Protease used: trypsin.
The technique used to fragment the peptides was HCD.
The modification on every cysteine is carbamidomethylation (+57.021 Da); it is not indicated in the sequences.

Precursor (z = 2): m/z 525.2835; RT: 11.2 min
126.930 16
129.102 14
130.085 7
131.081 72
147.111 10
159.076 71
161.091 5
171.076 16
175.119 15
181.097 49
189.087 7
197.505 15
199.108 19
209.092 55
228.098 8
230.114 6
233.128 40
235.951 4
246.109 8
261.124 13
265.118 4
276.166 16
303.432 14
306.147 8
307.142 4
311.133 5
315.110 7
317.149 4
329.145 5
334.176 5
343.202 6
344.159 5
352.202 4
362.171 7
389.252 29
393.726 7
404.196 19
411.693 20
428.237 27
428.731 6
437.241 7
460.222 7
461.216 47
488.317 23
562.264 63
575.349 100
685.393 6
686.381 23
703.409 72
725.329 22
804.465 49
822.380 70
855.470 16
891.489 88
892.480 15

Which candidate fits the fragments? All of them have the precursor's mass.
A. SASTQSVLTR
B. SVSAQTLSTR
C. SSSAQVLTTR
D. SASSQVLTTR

Answer: A
Matching the b and y ions to the spectrum gives 11 for A, 2 for B, 2 for C and 6 for D.

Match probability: 0.99
Labelled peaks: {"a2": 131.081, "b2": 159.076, "int. ST-CO": 161.091, "int. ST-H2O": 171.076, "y1": 175.119, "int. ST": 189.087, "b3-H2O": 228.098, "int. TQ": 230.114, "b3": 246.109, "y2": 276.166, "b4-H2O": 329.145, "y6-H2O++": 343.202, "y6++": 352.202, "y3": 389.252, "y7-H2O++": 393.726, "y8-H2O++": 437.241, "y4": 488.317, "y5": 575.349, "y6-H2O": 685.393, "y6-NH3": 686.381, "y6": 703.409, "y7": 804.465, "y8": 891.489}